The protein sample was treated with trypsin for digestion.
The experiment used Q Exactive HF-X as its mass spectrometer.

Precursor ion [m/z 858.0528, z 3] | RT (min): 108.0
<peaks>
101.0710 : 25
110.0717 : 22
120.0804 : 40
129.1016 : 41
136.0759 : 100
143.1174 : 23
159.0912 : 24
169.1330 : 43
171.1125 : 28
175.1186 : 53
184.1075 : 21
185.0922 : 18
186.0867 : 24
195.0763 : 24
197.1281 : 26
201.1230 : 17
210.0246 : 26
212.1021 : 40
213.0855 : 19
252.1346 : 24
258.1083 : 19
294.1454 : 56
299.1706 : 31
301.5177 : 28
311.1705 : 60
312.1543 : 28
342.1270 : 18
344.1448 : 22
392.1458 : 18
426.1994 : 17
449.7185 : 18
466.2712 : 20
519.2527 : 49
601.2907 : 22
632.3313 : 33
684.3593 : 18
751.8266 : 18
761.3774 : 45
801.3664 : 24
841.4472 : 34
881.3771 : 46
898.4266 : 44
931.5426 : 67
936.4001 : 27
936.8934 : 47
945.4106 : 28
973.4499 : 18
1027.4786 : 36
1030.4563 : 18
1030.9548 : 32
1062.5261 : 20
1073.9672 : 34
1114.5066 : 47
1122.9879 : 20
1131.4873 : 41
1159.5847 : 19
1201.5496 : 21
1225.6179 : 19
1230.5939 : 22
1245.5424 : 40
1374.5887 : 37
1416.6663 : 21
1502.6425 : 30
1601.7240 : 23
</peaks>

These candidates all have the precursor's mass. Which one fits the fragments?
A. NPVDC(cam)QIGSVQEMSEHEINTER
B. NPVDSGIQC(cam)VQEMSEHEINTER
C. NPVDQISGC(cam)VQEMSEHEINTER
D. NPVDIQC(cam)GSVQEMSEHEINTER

Candidate B.

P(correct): 99%
Ion assignments:
311.1705 b3
294.1454 b3-NH3
175.1186 y1
519.2527 y4
936.8934 y15-NH3^2
1114.5066 y9
881.3771 y14^2
761.3774 y6
898.4266 y7
169.1330 int(PV-CO)
1131.4873 y19^2
212.1021 b2
1245.5424 y10
1374.5887 y11
1027.4786 y8
1073.9672 y18^2
632.3313 y5
1030.9548 y17^2 M+1
299.1706 int(GIQ)
1502.6425 y12
945.4106 y15^2
312.1543 int(PVD)
171.1125 int(GI)
936.4001 y15-H2O^2
197.1281 int(PV)
101.0710 imm. Q
801.3664 y13^2
195.0763 b2-NH3
143.1174 int(GI-CO)
1601.7240 y13
110.0717 imm. H
184.1075 a2
1122.9879 y19-NH3^2
258.1083 int(QE)
751.8266 y12^2
449.7185 y7^2
1030.4563 y17^2
426.1994 b4